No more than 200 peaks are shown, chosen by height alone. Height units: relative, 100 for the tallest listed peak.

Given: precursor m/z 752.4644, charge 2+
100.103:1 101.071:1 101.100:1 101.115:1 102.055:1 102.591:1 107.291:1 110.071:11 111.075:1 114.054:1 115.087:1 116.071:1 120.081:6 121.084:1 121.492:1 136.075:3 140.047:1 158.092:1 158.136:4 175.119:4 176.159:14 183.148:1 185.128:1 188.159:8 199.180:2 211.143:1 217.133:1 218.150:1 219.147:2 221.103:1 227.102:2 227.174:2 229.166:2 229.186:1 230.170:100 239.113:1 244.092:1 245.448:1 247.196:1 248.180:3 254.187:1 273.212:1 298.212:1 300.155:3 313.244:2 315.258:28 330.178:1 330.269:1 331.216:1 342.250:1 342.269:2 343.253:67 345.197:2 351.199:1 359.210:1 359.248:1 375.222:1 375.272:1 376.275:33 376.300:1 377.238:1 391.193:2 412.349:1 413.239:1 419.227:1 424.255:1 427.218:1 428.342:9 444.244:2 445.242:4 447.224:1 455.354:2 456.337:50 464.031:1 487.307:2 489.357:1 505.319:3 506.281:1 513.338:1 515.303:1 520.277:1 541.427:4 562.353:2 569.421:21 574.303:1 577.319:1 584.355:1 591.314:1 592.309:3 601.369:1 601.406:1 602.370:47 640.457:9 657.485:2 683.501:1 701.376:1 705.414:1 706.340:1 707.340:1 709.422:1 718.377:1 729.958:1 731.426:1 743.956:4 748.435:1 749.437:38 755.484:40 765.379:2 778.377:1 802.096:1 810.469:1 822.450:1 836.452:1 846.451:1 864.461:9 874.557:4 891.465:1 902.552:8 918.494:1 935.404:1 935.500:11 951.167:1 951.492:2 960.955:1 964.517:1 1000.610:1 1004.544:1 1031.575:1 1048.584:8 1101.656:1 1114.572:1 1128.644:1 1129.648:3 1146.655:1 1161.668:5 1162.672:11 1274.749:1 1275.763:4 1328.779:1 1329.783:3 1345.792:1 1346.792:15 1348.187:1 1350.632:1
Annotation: 102.055 imm E, 120.081 imm F, 121.084 imm F isotope, 185.128 int IA, 199.180 int II-28, 227.102 int PE, 227.174 int II, 230.170 intact tag, 298.212 int IIA, 300.155 int IAD, 315.258 a1, 343.253 b1, 359.248 y1-17, 375.222 y4(2+), 376.275 y1, 413.239 int IIAD, 428.342 a2, 447.224 int IADF, 456.337 b2, 487.307 y2-18, 505.319 y2, 541.427 a3, 569.421 b3, 584.355 y3-18, 602.370 y3, 640.457 b4, 731.426 y4-18, 749.437 y4, 755.484 b5, 846.451 y5-18, 864.461 y5, 874.557 a6, 902.552 b6, 935.500 y6, 1048.584 y7, 1128.644 b8, 1161.668 y8
Top candidate: (+229.16)-LIIADFPEK(+229.16) (secure, 99%)
Elemental formula: C66[13C]8H120N12[15N]2O18
Calculated monoisotopic mass: 1502.9114 Da
Error: +1.9 ppm

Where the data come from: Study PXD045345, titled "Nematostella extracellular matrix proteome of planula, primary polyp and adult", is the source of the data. The sample was taken from Nematostella vectensis. Sample details: material: decellularized mesoglea (extracellular matrix). Proteins were subjected to digestion with trypsin. Data were collected on Q Exactive.